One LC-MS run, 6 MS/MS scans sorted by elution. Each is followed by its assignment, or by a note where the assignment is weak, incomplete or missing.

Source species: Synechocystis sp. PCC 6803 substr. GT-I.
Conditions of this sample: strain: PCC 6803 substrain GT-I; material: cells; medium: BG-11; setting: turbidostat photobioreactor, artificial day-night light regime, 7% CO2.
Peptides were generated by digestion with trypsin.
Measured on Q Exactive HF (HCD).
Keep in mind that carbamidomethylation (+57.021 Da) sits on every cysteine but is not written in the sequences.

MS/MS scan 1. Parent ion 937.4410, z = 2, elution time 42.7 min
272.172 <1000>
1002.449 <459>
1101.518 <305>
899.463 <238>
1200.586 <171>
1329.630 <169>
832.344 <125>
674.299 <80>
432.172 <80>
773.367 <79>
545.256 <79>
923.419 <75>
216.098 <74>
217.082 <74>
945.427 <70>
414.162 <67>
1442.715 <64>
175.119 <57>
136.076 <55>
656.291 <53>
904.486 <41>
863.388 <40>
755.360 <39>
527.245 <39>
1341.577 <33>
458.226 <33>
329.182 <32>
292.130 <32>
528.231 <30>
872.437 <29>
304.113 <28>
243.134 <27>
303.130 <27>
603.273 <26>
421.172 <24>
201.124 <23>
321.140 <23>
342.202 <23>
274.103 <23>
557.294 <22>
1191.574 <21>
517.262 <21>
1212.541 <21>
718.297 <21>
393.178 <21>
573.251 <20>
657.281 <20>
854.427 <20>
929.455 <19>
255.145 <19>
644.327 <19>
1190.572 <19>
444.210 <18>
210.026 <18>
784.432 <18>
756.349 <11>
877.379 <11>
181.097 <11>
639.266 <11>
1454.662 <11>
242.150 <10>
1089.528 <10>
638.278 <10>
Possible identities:
- TDSQLEVVGINDTS(+27.99)DPR 55%
- TDSQLEVVGINDT(+27.99)SDPR 35%
The peaks do not settle the modification site.
Matched peaks (best match):
* 175.119 = y1
* 272.172 = y2
* 603.273 = y5
* 718.297 = y6
* 832.344 = y7
* 945.427 = y8
* 1002.449 = y9
* 1101.518 = y10
* 1200.586 = y11
* 1329.630 = y12
* 1442.715 = y13
* 217.082 = b2
* 304.113 = b3
* 432.172 = b4
* 545.256 = b5
* 674.299 = b6
* 773.367 = b7
* 872.437 = b8
* 929.455 = b9
* 255.145 = y2-NH3
* 414.162 = b4-H2O
* 527.245 = b5-H2O
* 528.231 = b5-NH3
* 656.291 = b6-H2O
* 755.360 = b7-H2O
* 854.427 = b8-H2O
* 517.262 = a5
* 216.098 = internal SQ
* 242.150 = internal QL
* 243.134 = internal LE
* 329.182 = internal SQL
* 342.202 = internal LEV
* 444.210 = internal DSQL
* 458.226 = internal SQLE

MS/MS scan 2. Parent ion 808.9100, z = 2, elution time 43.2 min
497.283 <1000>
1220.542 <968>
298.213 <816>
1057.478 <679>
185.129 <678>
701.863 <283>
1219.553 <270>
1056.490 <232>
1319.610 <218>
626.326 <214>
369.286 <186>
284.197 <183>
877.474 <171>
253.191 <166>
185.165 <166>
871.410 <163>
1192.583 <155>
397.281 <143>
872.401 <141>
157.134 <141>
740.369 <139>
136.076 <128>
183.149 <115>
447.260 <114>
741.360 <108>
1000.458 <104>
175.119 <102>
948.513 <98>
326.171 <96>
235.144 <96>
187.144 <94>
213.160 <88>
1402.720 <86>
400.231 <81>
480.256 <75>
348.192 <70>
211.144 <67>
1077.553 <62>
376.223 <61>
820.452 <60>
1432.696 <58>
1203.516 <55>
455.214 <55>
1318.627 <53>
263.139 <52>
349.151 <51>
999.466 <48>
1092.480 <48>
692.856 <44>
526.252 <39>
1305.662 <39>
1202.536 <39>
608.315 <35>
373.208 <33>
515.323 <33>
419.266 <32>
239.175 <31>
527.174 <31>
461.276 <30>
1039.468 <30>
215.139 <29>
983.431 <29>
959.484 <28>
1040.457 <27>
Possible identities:
- IALVYGQMN(+0.98)EPPGAR 60%
- IALVYGQ(+0.98)MNEPPGAR 35%
The peaks do not settle the modification site.
Matched peaks (best match):
* 175.119 = y1
* 400.231 = y4
* 497.283 = y5
* 626.326 = y6
* 741.360 = y7
* 872.401 = y8
* 1000.458 = y9
* 1057.478 = y10
* 1220.542 = y11
* 1319.610 = y12
* 1432.696 = y13
* 185.129 = b2
* 298.213 = b3
* 397.281 = b4
* 480.256 = y5-NH3
* 608.315 = y6-H2O
* 983.431 = y9-NH3
* 1039.468 = y10-H2O
* 1040.457 = y10-NH3
* 1202.536 = y11-H2O
* 1203.516 = y11-NH3
* 157.134 = a2
* 369.286 = a4
* 185.165 = internal LV-CO
* 213.160 = internal LV
* 235.144 = internal VY-CO
* 263.139 = internal VY
* 284.197 = internal ALV
* 349.151 = internal YGQ
* 376.223 = internal LVY
* 447.260 = internal ALVY
* 136.076 = imm(Y)

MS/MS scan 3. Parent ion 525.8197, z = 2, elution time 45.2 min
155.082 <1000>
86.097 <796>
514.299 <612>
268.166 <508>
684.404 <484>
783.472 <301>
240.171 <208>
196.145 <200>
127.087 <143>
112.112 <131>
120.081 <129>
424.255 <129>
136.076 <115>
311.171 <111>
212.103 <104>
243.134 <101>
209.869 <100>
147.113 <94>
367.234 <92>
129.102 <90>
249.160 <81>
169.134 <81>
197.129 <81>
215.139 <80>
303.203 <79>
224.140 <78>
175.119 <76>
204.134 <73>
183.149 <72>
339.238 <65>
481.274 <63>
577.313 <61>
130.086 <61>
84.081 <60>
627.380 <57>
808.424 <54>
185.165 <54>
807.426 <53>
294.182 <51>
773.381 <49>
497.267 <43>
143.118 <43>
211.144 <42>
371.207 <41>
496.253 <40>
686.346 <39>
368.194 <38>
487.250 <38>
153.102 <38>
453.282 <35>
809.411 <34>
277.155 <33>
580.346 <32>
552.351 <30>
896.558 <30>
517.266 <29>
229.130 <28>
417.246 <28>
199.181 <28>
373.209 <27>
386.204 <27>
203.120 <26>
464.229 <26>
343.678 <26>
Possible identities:
- (+26.02)-AGIVGLPNVGK 90%
Share of listed intensity explained: 70%
Matched peaks:
* 147.113 = y1
* 204.134 = y2
* 303.203 = y3
* 417.246 = y4
* 514.299 = y5
* 627.380 = y6
* 684.404 = y7
* 783.472 = y8
* 896.558 = y9
* 155.082 = b2
* 268.166 = b3
* 367.234 = b4
* 424.255 = b5
* 129.102 = y1-H2O
* 130.086 = y1-NH3
* 497.267 = y5-NH3
* 127.087 = a2
* 240.171 = a3
* 339.238 = a4
* 183.149 = internal LP-CO
* 211.144 = internal LP
* 212.103 = internal PN
* 311.171 = internal PNV
* 368.194 = internal PNVG
* 84.081 = imm(K-NH3)
* 86.097 = imm(L/I)

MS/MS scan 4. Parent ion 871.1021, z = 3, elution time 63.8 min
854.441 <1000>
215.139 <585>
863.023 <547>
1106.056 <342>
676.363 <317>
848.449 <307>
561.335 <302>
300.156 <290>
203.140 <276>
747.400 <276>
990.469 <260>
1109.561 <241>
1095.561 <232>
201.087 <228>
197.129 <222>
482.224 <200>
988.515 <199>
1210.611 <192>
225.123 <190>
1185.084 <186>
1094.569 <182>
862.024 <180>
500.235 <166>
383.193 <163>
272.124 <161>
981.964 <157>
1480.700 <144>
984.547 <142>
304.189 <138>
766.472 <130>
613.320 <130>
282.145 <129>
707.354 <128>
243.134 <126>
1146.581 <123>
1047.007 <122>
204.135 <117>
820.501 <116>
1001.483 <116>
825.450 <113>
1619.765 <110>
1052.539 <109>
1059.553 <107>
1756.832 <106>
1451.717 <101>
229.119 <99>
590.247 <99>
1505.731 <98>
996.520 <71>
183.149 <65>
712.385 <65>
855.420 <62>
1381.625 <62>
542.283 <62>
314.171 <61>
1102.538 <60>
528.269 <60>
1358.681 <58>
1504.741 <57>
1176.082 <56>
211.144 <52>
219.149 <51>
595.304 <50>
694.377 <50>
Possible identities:
- EIGTPIIMHDFFTGGFTAN(+0.98)TTLAR 99%
Elemental formula: C118H179N29O36S; Share of listed intensity explained: 38%
Matched peaks:
* 561.335 = y5
* 676.363 = y6
* 747.400 = y7
* 848.449 = y8
* 1052.539 = y10
* 1109.561 = y11
* 1210.611 = y12
* 1504.741 = y14
* 1619.765 = y15
* 1756.832 = y16
* 1106.056 = y20^2
* 1185.084 = y22^2
* 243.134 = b2
* 300.156 = b3
* 1176.082 = y22-H2O^2
* 225.123 = b2-H2O
* 282.145 = b3-H2O
* 383.193 = b4-H2O
* 215.139 = a2
* 707.354 = internal PIIMHD

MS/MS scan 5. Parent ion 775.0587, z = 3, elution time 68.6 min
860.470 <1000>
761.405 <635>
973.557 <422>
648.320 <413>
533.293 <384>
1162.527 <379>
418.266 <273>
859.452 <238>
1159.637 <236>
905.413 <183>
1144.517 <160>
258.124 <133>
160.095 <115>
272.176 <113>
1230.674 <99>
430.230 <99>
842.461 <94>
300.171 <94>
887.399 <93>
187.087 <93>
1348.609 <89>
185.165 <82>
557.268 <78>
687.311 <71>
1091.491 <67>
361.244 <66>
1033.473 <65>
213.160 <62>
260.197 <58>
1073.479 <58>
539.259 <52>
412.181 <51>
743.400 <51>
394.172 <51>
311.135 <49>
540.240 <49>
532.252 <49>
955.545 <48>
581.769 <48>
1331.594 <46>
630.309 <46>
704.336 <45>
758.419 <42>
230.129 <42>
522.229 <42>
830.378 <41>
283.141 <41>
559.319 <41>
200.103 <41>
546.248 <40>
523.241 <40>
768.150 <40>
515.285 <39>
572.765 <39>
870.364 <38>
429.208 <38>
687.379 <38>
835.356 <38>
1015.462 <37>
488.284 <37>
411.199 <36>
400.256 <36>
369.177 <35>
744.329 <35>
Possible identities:
- QAGATQFGSGWAWLVLDN(+0.98)GTLK picked at isotope +2 90%
Elemental formula: C106H157N27O32; Share of listed intensity explained: 82%
Matched peaks:
* 260.197 = y2
* 361.244 = y3
* 418.266 = y4
* 533.293 = y5
* 648.320 = y6
* 761.405 = y7
* 860.470 = y8
* 973.557 = y9
* 1159.637 = y10
* 1230.674 = y11
* 200.103 = b2
* 429.208 = b5
* 557.268 = b6
* 704.336 = b7
* 905.413 = b10
* 1091.491 = b11
* 1162.527 = b12
* 1348.609 = b13
* 400.256 = y4-H2O
* 515.285 = y5-H2O
* 630.309 = y6-H2O
* 743.400 = y7-H2O
* 842.461 = y8-H2O
* 955.545 = y9-H2O
* 311.135 = b4-NH3
* 411.199 = b5-H2O
* 412.181 = b5-NH3
* 539.259 = b6-H2O
* 540.240 = b6-NH3
* 687.311 = b7-NH3
* 744.329 = b8-NH3
* 830.378 = b9-H2O
* 887.399 = b10-H2O
* 1073.479 = b11-H2O
* 1144.517 = b12-H2O
* 185.165 = internal LV-CO
* 213.160 = internal LV
* 230.129 = internal WA-CO
* 258.124 = internal WA
* 272.176 = internal WL-CO
* 300.171 = internal WL

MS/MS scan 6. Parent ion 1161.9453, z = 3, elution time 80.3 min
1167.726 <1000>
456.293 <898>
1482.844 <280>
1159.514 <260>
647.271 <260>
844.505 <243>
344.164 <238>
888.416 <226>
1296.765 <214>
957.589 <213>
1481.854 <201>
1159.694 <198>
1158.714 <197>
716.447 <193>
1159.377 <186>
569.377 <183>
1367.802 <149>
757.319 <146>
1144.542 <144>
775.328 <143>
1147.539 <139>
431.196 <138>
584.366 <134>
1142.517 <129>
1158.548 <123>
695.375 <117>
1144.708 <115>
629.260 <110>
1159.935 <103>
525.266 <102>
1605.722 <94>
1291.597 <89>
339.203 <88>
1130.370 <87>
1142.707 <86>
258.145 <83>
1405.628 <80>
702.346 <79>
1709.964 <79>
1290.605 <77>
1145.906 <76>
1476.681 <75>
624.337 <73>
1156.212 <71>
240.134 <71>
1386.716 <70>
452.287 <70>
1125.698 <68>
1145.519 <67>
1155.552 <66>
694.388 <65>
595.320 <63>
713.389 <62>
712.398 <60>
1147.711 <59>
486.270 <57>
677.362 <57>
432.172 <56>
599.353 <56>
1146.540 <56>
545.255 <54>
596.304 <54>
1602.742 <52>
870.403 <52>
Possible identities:
- GVTVNAVAPGFIATDMTEN(+0.98)LNAEPILQFIPLAR 55%
- GVTVNAVAPGFIATDMTENLN(+0.98)AEPILQFIPLAR 30%
- other 15%
The peaks do not settle the modification site.
Matched peaks (best match):
* 456.293 = y4
* 569.377 = y5
* 716.447 = y6
* 844.505 = y7
* 957.589 = y8
* 1167.726 = y10
* 584.366 = y10^2
* 1296.765 = y11
* 1367.802 = y12
* 1481.854 = y13
* 1709.964 = y15
* 1386.716 = y25^2
* 258.145 = b3
* 712.398 = b8
* 240.134 = b3-H2O
* 339.203 = b4-H2O
* 525.266 = b6-NH3
* 624.337 = b7-NH3
* 694.388 = b8-H2O
* 695.375 = b8-NH3
* 452.287 = internal PILQ
* 486.270 = internal QFIP
* 599.353 = internal PILQF